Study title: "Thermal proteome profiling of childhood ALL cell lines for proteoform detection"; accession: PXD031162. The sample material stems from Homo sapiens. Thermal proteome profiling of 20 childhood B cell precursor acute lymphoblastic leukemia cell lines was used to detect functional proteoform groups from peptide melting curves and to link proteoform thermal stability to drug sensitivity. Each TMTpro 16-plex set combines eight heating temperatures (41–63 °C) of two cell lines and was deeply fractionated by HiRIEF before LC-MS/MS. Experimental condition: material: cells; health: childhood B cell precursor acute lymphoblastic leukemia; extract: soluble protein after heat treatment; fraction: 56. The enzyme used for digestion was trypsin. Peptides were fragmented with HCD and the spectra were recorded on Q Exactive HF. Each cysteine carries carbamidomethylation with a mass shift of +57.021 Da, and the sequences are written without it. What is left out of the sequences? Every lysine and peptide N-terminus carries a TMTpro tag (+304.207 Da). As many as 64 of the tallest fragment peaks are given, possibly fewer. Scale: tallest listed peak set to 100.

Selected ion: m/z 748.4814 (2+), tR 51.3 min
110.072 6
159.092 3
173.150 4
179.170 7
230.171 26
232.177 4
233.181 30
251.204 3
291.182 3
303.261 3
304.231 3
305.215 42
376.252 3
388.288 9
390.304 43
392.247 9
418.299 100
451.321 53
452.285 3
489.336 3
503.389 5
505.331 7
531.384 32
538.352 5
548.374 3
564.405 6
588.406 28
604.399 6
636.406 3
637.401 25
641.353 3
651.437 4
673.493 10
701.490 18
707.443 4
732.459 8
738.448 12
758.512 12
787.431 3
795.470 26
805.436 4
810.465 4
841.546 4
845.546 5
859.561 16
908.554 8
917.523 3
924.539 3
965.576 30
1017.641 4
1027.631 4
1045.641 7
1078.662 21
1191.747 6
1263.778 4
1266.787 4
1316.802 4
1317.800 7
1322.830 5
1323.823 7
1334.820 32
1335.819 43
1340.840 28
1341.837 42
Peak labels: 451.32 = y1 +K, 637.40 = y2 +W, 738.45 = y3 +T, 795.47 = y4 +G, 908.55 = y5 +L, 965.58 = y6 +G, 1078.66 = y7 +I, 418.30 = b1 +L, 531.38 = b2 +I, 588.41 = b3 +G, 701.49 = b4 +L, 758.51 = b5 +G, 859.56 = b6 +T, 1045.64 = b7 +W, 841.55 = b6-H2O, 1027.63 = b7-H2O, 390.30 = a1, 503.39 = a2, 673.49 = a4, 1017.64 = a7, 159.09 = imm(W), 305.22 = tag ion
Putative peptide: LIGLGTWK, 50% / ILGLGTWK, 50%
Leucine and isoleucine cannot be told apart here.
Measured neutral mass: 1494.948 Da